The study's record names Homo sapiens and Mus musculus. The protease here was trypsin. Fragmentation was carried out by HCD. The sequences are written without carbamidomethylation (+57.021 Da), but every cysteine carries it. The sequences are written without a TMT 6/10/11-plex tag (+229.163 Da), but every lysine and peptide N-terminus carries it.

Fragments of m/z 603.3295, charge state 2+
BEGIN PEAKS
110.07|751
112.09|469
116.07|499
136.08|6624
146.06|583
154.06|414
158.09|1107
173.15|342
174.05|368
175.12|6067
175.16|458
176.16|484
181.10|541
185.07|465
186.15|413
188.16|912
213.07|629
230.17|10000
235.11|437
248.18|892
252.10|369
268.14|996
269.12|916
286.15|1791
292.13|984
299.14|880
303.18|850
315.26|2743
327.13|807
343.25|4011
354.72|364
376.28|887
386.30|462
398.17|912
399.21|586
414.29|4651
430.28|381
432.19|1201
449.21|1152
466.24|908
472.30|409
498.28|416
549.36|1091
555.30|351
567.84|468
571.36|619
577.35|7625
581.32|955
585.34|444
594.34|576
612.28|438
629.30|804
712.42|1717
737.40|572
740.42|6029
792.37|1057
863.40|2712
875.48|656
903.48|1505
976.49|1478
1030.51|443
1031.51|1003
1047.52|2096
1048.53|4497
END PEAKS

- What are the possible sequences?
  1. LAYYYQR: 99%

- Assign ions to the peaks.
  112.09 (immonium R-NH3); 136.08 (immonium Y); 158.09 (y1-NH3+); 175.12 (y1+); 230.17 (cleaved tag); 235.11 (internal AY); 286.15 (y2-NH3+); 292.13 (internal YQ); 299.14 (internal YY-CO); 303.18 (y2+); 315.26 (a1+); 327.13 (internal YY); 343.25 (b1+); 386.30 (a2+); 398.17 (internal AYY); 414.29 (b2+); 449.21 (y3-NH3+); 466.24 (y3+); 549.36 (a3+); 577.35 (b3+); 612.28 (y4-NH3+); 629.30 (y4+); 712.42 (a4+); 740.42 (b4+); 792.37 (y5+); 863.40 (y6+); 875.48 (a5+); 903.48 (b5+)

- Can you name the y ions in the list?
  y1, y2, y3, y4, y5 and y6.